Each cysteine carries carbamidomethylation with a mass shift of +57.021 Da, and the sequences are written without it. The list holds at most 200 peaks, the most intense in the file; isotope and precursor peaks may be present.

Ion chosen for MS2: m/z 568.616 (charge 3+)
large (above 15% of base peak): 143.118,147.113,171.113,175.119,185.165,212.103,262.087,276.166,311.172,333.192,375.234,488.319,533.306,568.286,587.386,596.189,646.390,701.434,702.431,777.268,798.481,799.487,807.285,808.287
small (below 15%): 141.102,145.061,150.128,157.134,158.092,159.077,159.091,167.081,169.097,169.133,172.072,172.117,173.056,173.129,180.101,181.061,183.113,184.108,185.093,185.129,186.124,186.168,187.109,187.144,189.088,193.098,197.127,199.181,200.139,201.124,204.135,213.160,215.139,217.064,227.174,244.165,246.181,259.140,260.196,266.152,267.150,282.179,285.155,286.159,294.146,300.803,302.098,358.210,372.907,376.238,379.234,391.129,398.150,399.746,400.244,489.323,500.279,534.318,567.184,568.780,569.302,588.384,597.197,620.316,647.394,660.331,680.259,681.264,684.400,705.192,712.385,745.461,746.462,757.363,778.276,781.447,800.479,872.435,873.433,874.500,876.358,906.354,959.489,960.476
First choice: VAVSADPNVPNVIVTR with an iron(III) ion in place of three protons (+52.911 Da); the site is not settled
Probability: 90%
Protein match: Rho GDP-dissociation inhibitor 1 (Arhgdia, Q5XI73); Protein positions: 59-74; Species: Rattus norvegicus; Observed mass: 1702.826 Da
Matched peaks: 143.118 a2, 158.092 y1-NH3, 159.077 int. SA, 169.097 int. VS-H2O, 169.133 int. VP-CO, 171.113 b2, 172.117 b2 13C, 173.129 int. VT-CO, 175.119 y1, 183.113 int. VT-H2O, 184.108 int. PN-CO, 185.165 int. VI-CO, 186.168 int. VI-CO 13C, 187.109 int. VS, 197.127 int. VP, 201.124 int. VT, 212.103 int. PN, 213.160 int. VI, 259.140 y2-NH3, 276.166 y2, 311.172 int. PNV, 358.210 y3-NH3, 375.234 y3, 376.238 y3 13C, 399.746 y7²⁺, 400.244 y7²⁺ 13C, 488.319 y4, 489.323 y4 13C, 587.386 y5, 596.189 b6, 597.197 b6 13C, 684.400 y6-NH3, 701.434 y6, 702.431 y6 13C, 798.481 y7, 799.487 y7 13C, 807.285 b8, 808.287 b8 13C, 906.354 b9

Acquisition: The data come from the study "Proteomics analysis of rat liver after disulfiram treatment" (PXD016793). Sample source (organism): Rattus norvegicus. Conditions of this sample: strain: Sprague-Dawley; material: liver; treatment: disulfiram; dose: 100 mg/kg body weight; medium: standard diet; time: 12 weeks. Protease for the digest: trypsin. Instrument used: Q Exactive. Fragmentation used: HCD.